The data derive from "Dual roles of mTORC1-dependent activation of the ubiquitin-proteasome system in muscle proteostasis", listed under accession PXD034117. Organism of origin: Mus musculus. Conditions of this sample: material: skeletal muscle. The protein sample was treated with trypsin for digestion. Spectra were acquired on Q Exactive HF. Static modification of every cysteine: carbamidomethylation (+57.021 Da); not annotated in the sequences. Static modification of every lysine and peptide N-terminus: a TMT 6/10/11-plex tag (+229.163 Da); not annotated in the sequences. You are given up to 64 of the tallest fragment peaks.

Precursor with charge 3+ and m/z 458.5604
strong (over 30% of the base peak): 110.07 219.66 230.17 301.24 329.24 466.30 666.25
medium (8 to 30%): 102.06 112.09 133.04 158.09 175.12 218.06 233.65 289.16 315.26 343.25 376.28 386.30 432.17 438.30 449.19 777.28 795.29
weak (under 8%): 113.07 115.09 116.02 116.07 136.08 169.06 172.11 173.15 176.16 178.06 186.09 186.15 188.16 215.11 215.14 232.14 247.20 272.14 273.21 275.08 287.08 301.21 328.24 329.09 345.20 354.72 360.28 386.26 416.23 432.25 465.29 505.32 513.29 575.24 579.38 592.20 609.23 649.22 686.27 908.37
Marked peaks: y1 +R = 175.12, y2 +G = 232.14, y3 +G = 289.16, y4 +C = 449.19, y5 +C = 609.23, y6 +G = 666.25, y7 +E = 795.29, y8 +L = 908.37, b1 +V = 329.24, b2 +H = 466.30, b2^2+ = 233.65, b3 +L = 579.38, b4^2+ +E = 354.72, y1-17 = 158.09, y2-17 = 215.11, y3-17 = 272.14, y4-17 = 432.17, y5-17 = 592.20, y6-17 = 649.22, y7-18 = 777.28, a1 = 301.24, a2 = 438.30, int. GC = 218.06, int. CGG = 275.08, Imm-E = 102.06, Imm-H = 110.07, Imm-R-17 = 112.09, Imm-C(cam) = 133.04, intact tag = 230.17
Peptide call: VHLEGCCGGR
ID confidence: 99%
Other contenders: none in contention
Formula: C52[13C]4H93N18[15N]O17S2
Theoretical neutral mass: 1372.6543 Da
Share of listed intensity explained: 76%
Bonds covered: 9 of 9
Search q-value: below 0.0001
Protein match: Peptidyl-prolyl cis-trans isomerase FKBP5 (Fkbp5, Q64378)
Location: 170-179
Neutral mass: 1372.659 Da